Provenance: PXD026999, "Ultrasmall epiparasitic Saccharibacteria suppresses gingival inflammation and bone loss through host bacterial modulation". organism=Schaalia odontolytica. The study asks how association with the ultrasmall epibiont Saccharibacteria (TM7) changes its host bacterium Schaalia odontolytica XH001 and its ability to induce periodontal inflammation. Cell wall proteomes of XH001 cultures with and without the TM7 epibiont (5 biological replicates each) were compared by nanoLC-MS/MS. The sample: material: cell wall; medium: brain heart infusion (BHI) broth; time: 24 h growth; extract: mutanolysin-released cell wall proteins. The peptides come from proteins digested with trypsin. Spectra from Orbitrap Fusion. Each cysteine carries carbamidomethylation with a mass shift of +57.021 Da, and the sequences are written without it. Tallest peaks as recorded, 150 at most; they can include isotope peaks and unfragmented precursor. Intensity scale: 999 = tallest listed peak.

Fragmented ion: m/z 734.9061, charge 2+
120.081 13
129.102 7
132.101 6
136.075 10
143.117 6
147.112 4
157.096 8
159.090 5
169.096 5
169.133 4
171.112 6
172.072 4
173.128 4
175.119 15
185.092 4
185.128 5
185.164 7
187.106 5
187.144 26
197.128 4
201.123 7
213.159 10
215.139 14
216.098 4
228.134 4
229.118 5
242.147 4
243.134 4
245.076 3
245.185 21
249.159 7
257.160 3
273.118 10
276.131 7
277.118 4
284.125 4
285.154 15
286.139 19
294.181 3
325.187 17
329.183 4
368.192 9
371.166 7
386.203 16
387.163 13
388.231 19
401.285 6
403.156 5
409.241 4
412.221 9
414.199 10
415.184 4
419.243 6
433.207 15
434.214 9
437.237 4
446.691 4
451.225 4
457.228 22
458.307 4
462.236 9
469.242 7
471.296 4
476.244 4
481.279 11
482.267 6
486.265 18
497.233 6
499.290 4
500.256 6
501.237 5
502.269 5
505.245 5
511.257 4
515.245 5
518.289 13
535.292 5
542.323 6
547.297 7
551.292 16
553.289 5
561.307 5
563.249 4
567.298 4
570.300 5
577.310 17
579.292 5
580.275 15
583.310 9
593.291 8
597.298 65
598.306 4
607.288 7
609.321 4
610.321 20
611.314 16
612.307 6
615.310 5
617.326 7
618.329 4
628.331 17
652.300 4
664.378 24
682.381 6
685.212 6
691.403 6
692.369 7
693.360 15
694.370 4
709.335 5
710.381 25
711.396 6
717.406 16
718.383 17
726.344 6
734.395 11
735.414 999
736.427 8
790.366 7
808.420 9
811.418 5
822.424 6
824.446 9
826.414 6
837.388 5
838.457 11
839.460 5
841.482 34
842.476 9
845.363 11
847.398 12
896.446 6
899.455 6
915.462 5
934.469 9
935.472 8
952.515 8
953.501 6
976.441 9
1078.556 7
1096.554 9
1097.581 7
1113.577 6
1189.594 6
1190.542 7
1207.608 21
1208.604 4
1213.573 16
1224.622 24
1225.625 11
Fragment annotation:
132.101	y1
187.144	a2
197.128	b2-H2O
215.139	b2
245.185	y2
273.118	SGQ internal
285.154	ING internal
325.187	PIN internal
329.183	b3
368.192	b4-H2O
386.203	b4
387.163	NSGQ internal
412.221	PINS internal
414.199	NGLE internal
469.242	PINSG internal
481.279	b5-H2O
482.267	b5-NH3
499.290	b5
597.298	PINSGQ internal
598.306	PINSGQ internal M+1
610.321	b6-H2O
611.314	b6-NH3
628.331	b6
824.446	y8-NH3
838.457	b8
839.460	b8 M+1
841.482	y8
952.515	b9
953.501	y9-NH3
1078.556	b11-H2O
1096.554	b11
1207.608	b12-NH3
1208.604	b12-NH3 M+1
1224.622	b12
1225.625	b12 M+1
Leading candidate: TINGLEPINSGQIL
Reliability: 99%
Not ruled out: none close
PTMs: none; Theoretical neutral mass: 1467.7933 Da; Explained intensity: 20%; Backbone bonds with an ion: 10 of 13; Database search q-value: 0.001; Observed mass: 1467.798 Da; Specificity: one end was not made by the enzyme; Order not fixed by the main ion series: T1-I2, P7-I8, S10-G11